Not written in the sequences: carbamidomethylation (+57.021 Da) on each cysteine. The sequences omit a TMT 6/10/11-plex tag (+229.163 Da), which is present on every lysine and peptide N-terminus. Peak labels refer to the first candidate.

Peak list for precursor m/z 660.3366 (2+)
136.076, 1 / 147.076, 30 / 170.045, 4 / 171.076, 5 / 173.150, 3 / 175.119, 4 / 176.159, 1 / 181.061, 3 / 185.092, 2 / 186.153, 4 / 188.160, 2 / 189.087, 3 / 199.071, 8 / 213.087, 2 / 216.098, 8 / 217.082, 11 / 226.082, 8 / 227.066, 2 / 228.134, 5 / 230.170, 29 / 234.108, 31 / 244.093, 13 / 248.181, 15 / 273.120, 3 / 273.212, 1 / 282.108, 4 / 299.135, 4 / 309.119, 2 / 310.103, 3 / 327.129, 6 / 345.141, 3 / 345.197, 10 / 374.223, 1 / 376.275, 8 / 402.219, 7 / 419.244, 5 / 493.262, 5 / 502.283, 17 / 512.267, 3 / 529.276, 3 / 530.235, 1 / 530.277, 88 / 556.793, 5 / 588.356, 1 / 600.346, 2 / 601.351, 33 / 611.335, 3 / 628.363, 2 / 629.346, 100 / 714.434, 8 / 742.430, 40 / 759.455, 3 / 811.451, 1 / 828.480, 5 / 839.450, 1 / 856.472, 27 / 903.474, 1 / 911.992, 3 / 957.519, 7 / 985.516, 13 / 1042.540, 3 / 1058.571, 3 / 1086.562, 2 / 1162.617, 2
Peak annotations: 147.08 [y1 +Q], 234.11 [y2 +S], 345.20 [b1 +D], 402.22 [b2 +G], 530.28 [b3 +Q], 629.35 [b4 +V], 742.43 [b5 +I], 856.47 [b6 +N], 985.52 [b7 +E], 1086.56 [b8 +T], 216.10 [y2-H2O], 217.08 [y2-NH3], 512.27 [b3-H2O], 611.34 [b4-H2O], 839.45 [b6-NH3], 374.22 [a2], 502.28 [a3], 601.35 [a4], 714.43 [a5], 828.48 [a6], 957.52 [a7], 1058.57 [a8], 171.08 [int TS-H2O], 189.09 [int TS], 226.08 [int NE-H2O], 228.13 [int QV], 244.09 [int NE], 327.13 [int NET-H2O], 345.14 [int NET], 230.17 [cleaved tag]
Possible peptides:
- DGQVINETSQ (99%)
Monoisotopic mass: 1318.6568 Da | Precursor error: +1.4 ppm | Explained intensity: 82% | Backbone bonds with an ion: 9 of 9 | Protein: Vimentin (VIM, P08670) | Protein's organism: Homo sapiens | Observed mass: 1318.659 Da | Peptide ends: one end was not made by the enzyme | Order taken from the database: none

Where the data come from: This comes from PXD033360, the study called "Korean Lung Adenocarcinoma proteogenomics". Taxon: Homo sapiens. The proteins underwent trypsin digestion. The spectra come from Q Exactive, and fragmentation was by HCD.